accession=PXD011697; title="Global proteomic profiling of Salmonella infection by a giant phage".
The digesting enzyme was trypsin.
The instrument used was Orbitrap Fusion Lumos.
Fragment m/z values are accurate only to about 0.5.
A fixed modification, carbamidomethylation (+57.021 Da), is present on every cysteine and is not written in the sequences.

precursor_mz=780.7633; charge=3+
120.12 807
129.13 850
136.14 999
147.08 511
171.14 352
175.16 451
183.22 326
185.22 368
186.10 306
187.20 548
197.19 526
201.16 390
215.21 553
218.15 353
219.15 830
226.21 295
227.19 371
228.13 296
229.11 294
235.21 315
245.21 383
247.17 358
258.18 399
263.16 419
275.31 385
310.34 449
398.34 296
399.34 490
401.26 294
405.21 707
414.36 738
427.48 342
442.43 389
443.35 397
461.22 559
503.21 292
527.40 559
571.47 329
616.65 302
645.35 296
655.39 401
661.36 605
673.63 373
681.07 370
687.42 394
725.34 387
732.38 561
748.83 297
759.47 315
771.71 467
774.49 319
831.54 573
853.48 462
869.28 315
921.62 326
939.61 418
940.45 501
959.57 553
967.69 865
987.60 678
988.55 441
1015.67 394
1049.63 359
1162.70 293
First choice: FVGPTRPLVPM[+15.9949]VAGM[+15.9949]LDLPVAK
Est. probability: 0.90
Molecular formula: C107H178N26O28S2; Bonds covered: 8 of 21; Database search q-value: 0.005
Peak identities: 120.12 -> Imm-F, 129.13 -> y1-18, 147.08 -> y1, 218.15 -> y2, 219.15 -> a2, 247.17 -> b2, 401.26 -> b4, 414.36 -> y4, 527.40 -> y5, 687.42 -> y13^2+, 959.57 -> y9, 967.69 -> b9